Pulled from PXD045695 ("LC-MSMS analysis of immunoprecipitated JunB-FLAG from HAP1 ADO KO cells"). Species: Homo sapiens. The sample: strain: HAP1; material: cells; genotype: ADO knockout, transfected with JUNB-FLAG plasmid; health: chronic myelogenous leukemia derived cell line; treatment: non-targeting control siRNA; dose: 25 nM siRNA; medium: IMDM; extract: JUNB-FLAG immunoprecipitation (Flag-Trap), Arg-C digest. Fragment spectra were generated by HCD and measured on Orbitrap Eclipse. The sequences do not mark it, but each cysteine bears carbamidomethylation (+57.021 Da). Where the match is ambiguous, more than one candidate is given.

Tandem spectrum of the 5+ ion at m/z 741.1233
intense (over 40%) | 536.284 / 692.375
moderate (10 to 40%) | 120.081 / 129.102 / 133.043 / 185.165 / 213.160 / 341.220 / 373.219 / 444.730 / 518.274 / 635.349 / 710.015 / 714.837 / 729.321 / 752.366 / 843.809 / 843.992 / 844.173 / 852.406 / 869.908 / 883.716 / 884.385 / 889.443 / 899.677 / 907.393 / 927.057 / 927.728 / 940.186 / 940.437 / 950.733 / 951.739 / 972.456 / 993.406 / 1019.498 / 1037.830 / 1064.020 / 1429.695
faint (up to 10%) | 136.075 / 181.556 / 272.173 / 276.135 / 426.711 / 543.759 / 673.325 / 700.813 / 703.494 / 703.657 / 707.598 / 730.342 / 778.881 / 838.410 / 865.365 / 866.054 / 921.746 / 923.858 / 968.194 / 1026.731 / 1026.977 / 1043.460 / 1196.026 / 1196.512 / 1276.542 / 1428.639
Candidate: MPCAELVREPGCGCCSVCARLEGEACGVYTPR - strong, 90%
Chemical formula: C148H241N47O50S7 | Share of listed intensity explained: 38% | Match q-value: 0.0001 | Protein: Insulin-like growth factor-binding protein 2 (IGFBP2, P18065) | Position in protein: 73-104 | Neutral mass: 3700.580 Da | Order not shown by the fragments: M1-E9, P10-C12, C14-V17, C18-E24, P31-R32
Peak identities: [(133.043, "imm(C(cam))"), (136.075, "imm(Y)"), (272.173, "y2"), (373.219, "y3"), (426.711, "y7^2"), (518.274, "y4-18"), (536.284, "y4"), (543.759, "b9^2"), (635.349, "y5"), (692.375, "y6"), (700.813, "b12^2"), (729.321, "b13^2"), (852.406, "y7"), (869.908, "y15^2"), (923.858, "b16-18^2"), (927.057, "b24^3"), (940.437, "b8-17"), (950.733, "b25^3")]